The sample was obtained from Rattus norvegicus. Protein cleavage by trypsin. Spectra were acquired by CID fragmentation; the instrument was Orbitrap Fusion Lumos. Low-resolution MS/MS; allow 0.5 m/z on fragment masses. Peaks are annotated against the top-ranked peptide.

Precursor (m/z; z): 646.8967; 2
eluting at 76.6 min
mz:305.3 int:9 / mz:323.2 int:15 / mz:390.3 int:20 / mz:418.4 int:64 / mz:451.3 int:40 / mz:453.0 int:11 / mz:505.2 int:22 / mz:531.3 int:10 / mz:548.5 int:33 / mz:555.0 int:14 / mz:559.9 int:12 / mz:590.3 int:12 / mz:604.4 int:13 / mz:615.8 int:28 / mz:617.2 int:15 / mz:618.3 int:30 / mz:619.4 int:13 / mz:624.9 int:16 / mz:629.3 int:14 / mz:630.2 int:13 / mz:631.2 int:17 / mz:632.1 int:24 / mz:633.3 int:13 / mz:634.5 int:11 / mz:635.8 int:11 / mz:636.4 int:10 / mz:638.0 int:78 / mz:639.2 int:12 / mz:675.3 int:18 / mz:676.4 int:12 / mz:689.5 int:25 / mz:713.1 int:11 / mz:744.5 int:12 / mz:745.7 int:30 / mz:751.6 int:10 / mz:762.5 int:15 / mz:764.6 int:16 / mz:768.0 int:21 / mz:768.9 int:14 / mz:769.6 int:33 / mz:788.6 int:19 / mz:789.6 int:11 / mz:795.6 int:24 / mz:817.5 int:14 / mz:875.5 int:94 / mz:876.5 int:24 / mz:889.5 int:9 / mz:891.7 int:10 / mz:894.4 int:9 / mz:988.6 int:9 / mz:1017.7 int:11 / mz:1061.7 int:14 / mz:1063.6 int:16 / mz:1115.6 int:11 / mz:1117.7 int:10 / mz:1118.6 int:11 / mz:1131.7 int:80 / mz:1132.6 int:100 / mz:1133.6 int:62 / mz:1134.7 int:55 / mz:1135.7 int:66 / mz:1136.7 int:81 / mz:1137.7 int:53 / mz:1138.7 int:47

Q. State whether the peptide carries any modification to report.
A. Yes, the peptide bears a TMTpro tag on the N-terminus.

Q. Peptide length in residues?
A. The peptide is 9 residues long.

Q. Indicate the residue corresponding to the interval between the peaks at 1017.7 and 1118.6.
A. Delta = 100.9; match: threonine (T) (residue mass 101.0).

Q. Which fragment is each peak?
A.
y5: 604.4
y6 +A: 675.3
y7 +L: 788.6
y8 +S: 875.5
b1 +(tmtpro)-I: 418.4
b2 +S: 505.2
b3 +L: 618.3
b4 +A: 689.5
b5 +Q: 817.5
b7 +SL: 1017.7
b8 +T: 1118.6
a1: 390.3
precursor-H2O²⁺: 638.0
b3 M+1: 619.4
y7 M+1: 789.6
y8 M+1: 876.5

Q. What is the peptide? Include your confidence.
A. (tmtpro)-ISLAQSLTR (prob. 99%)